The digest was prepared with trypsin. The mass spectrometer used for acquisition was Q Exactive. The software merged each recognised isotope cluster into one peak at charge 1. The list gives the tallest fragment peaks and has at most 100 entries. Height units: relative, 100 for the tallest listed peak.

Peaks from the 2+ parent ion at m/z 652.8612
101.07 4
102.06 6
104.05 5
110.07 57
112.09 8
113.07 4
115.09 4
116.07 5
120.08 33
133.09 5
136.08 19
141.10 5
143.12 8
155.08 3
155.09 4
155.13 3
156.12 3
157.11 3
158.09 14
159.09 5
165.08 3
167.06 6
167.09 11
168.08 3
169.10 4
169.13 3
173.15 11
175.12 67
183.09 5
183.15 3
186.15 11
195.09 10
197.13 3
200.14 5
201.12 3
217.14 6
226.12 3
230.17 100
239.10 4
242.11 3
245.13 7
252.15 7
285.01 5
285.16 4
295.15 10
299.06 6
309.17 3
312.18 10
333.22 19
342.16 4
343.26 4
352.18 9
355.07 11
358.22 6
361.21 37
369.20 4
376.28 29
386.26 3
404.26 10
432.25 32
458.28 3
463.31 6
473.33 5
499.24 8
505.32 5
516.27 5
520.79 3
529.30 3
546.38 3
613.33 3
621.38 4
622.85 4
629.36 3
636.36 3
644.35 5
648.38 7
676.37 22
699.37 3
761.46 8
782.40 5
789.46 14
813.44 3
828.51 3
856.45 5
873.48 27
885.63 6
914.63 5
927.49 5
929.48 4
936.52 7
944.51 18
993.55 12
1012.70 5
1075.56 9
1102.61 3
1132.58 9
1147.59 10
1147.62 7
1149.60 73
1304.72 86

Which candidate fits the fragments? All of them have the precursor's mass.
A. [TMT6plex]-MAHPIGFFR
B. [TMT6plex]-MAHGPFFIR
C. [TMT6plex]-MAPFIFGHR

Answer: C
Ion matches (b and y): 5 for A, 5 for B and 14 for C.

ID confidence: very high
Fragment ions:
m/z 104.05: immonium M
m/z 110.07: immonium H
m/z 112.09: immonium R-NH3
m/z 120.08: immonium F
m/z 157.11: y1-H2O
m/z 158.09: y1-NH3
m/z 175.12: y1
m/z 230.17: cleaved tag
m/z 295.15: y2-NH3
m/z 312.18: y2
m/z 333.22: a1
m/z 342.16: FGH internal
m/z 352.18: y3-NH3
m/z 358.22: PFI internal
m/z 361.21: b1
m/z 369.20: y3
m/z 404.26: a2
m/z 432.25: b2
m/z 499.24: y4-NH3
m/z 516.27: y4
m/z 529.30: b3
m/z 629.36: y5
m/z 644.35: parent-NH3++
m/z 648.38: a4
m/z 676.37: b4
m/z 699.37: PFIFGH internal
m/z 761.46: a5
m/z 789.46: b5
m/z 856.45: y7-NH3
m/z 873.48: y7
m/z 927.49: y8-NH3
m/z 936.52: b6
m/z 944.51: y8
m/z 993.55: b7
m/z 1304.72: parent